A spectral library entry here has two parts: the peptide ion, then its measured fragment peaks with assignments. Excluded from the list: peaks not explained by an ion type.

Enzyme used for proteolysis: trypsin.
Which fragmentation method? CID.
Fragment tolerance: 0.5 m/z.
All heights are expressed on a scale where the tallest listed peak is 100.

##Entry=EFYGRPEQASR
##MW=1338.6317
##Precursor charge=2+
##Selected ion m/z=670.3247
#mz;Intensity;label
1166.49;7;b10 iso1
1165.53;11;b10
1147.53;7;b10-H2O
1078.50;5;b9
1060.49;4;b9-H2O
1047.54;6;y9-NH3 iso1
1046.53;12;y9-NH3
1007.39;3;b8
989.56;4;b8-H2O
884.46;10;y8-NH3 iso1
883.42;27;y8-NH3
880.40;6;b7 iso1
879.43;18;b7
861.45;9;b7-H2O
826.40;4;y7-NH3
750.33;4;b6
688.38;25;y6 iso1
687.37;100;y6
590.38;5;y5
479.19;3;b4-H2O
462.25;5;y4 iso1
461.26;23;y4
333.32;3;y3
277.11;3;b2
249.16;6;a2
244.20;15;y2-H2O
END
Match probability: 99%

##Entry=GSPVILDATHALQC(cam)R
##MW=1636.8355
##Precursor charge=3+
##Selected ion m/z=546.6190
#mz;Intensity;label
784.48;2;y6
747.63;25;y13 2+
699.11;18;y12 2+
649.54;100;y11 2+
648.34;2;y5 iso1
647.38;8;y5
592.98;35;y10 2+
577.26;2;y4 iso1
576.28;6;y4
536.40;7;y9 2+
463.20;4;y3
454.33;3;b5
392.73;6;y6 2+
END
Match probability: 99%

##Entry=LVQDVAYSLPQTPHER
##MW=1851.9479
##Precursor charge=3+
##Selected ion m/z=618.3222
#mz;Intensity;label
1064.58;4;y9
865.52;9;y7 iso1
864.44;30;y7
861.69;12;y15-H2O 2+
821.14;100;y14 2+
757.12;38;y13 2+
699.64;10;y12 2+
650.06;42;y11 2+
639.42;6;y5
538.31;9;y4
537.35;3;b5-H2O
532.95;17;y9 2+
489.35;11;y8 2+
456.38;5;b4
432.89;34;y7 2+
END
Match probability: 99%